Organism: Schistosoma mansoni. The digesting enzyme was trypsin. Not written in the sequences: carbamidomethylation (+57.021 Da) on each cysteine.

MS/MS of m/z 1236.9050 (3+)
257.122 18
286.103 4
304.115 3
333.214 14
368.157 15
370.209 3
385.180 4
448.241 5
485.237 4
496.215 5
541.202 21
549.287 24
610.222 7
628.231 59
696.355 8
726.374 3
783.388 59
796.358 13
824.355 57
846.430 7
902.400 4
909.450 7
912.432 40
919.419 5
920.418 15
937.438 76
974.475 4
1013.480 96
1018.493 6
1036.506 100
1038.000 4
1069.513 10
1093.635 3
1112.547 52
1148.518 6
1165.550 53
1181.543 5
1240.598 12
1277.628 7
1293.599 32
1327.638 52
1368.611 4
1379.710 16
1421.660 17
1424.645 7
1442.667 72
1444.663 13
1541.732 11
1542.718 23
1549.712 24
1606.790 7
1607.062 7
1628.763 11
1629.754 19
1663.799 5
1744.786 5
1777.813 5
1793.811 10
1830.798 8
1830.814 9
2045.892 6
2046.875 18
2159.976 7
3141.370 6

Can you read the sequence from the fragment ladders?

For precursor m/z 1236.9050 and charge 3+: neutral mass 3707.693 Da.

y series, read from the C-terminus, starting from water plus a proton (19.018):
y ion 333.214: +314.196 = an unassigned stretch
y ion 448.241: +115.027 = D
y ion 549.287: +101.046 = T
y ion 696.355: +147.068 = F
y ion 783.388: +87.033 = S
y ion 912.432: +129.044 = E
y ion 1013.480: +101.048 = T
y ion 1112.547: +99.067 = V
y ion 1240.598: +128.051 = Q
y ion 1327.638: +87.040 = S
y ion 1442.667: +115.029 = D
y ion 1541.732: +99.065 = V
y ion 1628.763: +87.031 = S
y ion 1830.814: +202.051 = a gap that may be D + S (this step gives no order)
y ion 2046.875: +216.061 = a gap that may be D + T, or E + S (this step gives no order)
y ion 2159.976: +113.101 = L/I
Step from the last y ion to MH+: 1548.72 = an unassigned stretch

b ladder from the N-terminus, baseline proton = 1.007:
b ion 541.202: +540.195 = an unassigned stretch
b ion 628.231: +87.029 = S
b ion 824.355: +196.124 = a gap that may be P + V (this step gives no order)
b ion 937.438: +113.083 = L/I
b ion 1036.506: +99.068 = V
b ion 1165.550: +129.044 = E
b ion 1293.599: +128.049 = Q
b ion 1421.660: +128.061 = Q
b ion 1549.712: +128.052 = Q
b ion 1777.813: +228.101 = a gap that may be D + L/I, or E + V, or M + P, or N + N (this step gives no order)

b 1777.813 plus y 2046.875 differs from the neutral mass plus two protons by 114.98 = D
b 1777.813 plus y 1830.814 differs from the neutral mass plus two protons by 101.08 = T

Reading, N- to C-terminus: [540.195]S[196.124]LVEQQQLDT[202.051]SVDSQVTESFTD[314.196] (unresolved stretches are given as masses). L = Leu or Ile.

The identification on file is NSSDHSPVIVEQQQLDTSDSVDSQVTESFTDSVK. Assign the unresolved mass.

540.195: NSSDH, 540.193 by calculation
196.124: PV, 196.121 by calculation
202.051: SD, 202.059 by calculation
314.196: SVK, 314.195 by calculation
The whole peptide comes to 3707.692 Da, against 3707.693 measured.

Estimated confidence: 99%
Identified fragments:
mz,ion
333.214,y3
448.241,y4
549.287,y5
696.355,y6
783.388,y7
912.432,y8
1013.480,y9
1112.547,y10
1240.598,y11
1327.638,y12
1442.667,y13
1541.732,y14
1628.763,y15
1830.814,y17
2046.875,y19
2159.976,y20
541.202,b5
628.231,b6
824.355,b8
937.438,b9
1036.506,b10
1165.550,b11
1293.599,b12
1421.660,b13
1549.712,b14
1777.813,b16
1424.645,y13-H2O
610.222,b6-H2O
919.419,b9-H2O
920.418,b9-NH3
1018.493,b10-H2O
1148.518,b11-NH3
796.358,a8
257.122,int. QQ
286.103,int. DTS-H2O
304.115,int. DTS
370.209,int. QQL
485.237,int. VEQQ
1629.754,y15 M+1